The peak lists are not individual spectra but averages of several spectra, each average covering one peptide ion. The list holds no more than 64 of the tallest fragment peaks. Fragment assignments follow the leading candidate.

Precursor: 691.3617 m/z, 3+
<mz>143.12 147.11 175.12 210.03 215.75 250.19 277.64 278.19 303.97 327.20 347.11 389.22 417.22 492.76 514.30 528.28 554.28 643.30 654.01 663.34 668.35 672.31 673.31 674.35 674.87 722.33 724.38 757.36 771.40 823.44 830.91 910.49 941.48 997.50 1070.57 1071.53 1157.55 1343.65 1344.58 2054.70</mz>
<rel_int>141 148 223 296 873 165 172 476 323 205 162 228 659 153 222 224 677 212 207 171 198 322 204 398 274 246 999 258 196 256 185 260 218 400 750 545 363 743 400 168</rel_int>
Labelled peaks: y1 = 175.12, y5^2+ = 277.64, internal GEC[Carbamidomethyl] = 347.11, internal GLFA = 389.22, y4 = 417.22, y5 = 554.28, y13^2+ = 672.31, b13^2+ = 674.87, y7 = 724.38, y15^2+ = 757.36, y8 = 823.44, y16^2+ = 830.91, y9 = 910.49, y10 = 997.50, y11 = 1157.55, y13 = 1343.65
Top hit: IKGLFAVGEC[Carbamidomethyl]SSVGLHGANR
Reliability: very strong, 99%
Modifications: carbamidomethylation on C10
Elemental formula: C89H146N28O27S
Theoretical neutral mass: 2071.0633 Da
Share of listed intensity explained: 46%

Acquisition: The sample comes from Escherichia coli. Fragmentation by HCD.